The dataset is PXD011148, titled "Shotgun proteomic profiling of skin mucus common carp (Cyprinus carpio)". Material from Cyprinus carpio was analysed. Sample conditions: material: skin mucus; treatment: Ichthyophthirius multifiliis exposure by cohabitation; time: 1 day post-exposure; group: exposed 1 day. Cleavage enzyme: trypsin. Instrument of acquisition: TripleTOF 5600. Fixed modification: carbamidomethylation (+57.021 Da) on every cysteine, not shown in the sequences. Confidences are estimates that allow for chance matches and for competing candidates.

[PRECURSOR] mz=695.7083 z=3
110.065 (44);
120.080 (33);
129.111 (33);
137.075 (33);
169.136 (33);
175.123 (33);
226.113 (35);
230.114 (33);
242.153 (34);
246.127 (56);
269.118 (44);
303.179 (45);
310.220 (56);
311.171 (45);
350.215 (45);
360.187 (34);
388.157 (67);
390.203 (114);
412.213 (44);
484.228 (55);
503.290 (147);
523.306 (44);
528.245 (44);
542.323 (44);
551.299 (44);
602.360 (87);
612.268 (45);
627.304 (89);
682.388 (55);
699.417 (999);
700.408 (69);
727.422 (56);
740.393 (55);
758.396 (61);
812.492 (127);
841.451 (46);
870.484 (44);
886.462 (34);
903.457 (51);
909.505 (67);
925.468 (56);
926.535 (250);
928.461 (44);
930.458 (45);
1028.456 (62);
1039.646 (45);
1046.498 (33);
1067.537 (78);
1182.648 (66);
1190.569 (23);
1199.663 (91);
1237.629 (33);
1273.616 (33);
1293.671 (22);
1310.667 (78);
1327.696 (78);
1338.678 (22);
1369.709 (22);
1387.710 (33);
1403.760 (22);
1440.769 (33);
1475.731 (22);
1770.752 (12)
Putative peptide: TAAGSASVLQCLNLPVLSQR
Confidence in the match: 99%
Formula: C88H153N27O29S
Calculated monoisotopic mass: 2084.1048 Da
Mass error: -0.8 ppm
Backbone bonds with an ion: 10 of 19
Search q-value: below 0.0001
Annotated peaks:
129.111  R immonium
303.179  y2
350.215  y6++
390.203  y3
503.290  y4
528.245  b7-H2O
602.360  y5
627.304  b8-H2O
682.388  y6-NH3
699.417  y6
740.393  b9-H2O
758.396  b9
812.492  y7
886.462  b10
909.505  y8-NH3
926.535  y8
1039.646  y9
1046.498  b11
1182.648  y10-NH3
1199.663  y10
1273.616  b13
1310.667  y11-NH3
1327.696  y11